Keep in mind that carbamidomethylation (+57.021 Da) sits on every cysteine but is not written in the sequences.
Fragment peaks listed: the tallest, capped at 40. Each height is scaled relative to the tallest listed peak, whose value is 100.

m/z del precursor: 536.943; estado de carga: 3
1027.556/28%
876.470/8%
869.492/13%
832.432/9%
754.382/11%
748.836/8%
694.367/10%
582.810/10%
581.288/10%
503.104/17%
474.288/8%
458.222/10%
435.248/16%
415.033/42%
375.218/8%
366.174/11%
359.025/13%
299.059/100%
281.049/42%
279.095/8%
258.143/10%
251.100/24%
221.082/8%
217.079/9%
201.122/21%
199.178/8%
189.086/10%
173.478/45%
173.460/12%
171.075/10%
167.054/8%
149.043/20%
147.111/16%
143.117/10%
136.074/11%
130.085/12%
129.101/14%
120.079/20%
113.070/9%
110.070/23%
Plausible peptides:
#1 TDDIHPDDLLVVEK: confident
Chemical formula: C70H113N17O26
Calculated monoisotopic mass: 1607.8043 Da
Bond coverage: 7 of 13
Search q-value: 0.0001
Stretches of unproven order: D3-I4, P6-L10, V12-E13
Fragment ions: 1027.556: y9; 110.070: immonium H; 147.111: y1; 129.101: y1-H2O; 130.085: y1-NH3; 754.382: y13(2+); 366.174: int(DIH); 258.143: y2-H2O; 582.810: y10(2+); 189.086: a2; 217.079: b2; 474.288: y4; 375.218: y3

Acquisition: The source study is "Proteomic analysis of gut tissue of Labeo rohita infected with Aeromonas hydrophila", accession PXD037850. Organism: Labeo rohita. Sample conditions: material: intestine tissue; treatment: vehicle (PBS injection); time: 48 hours post infection. Protease: trypsin. The instrument was Orbitrap Fusion, and the fragmentation method was HCD.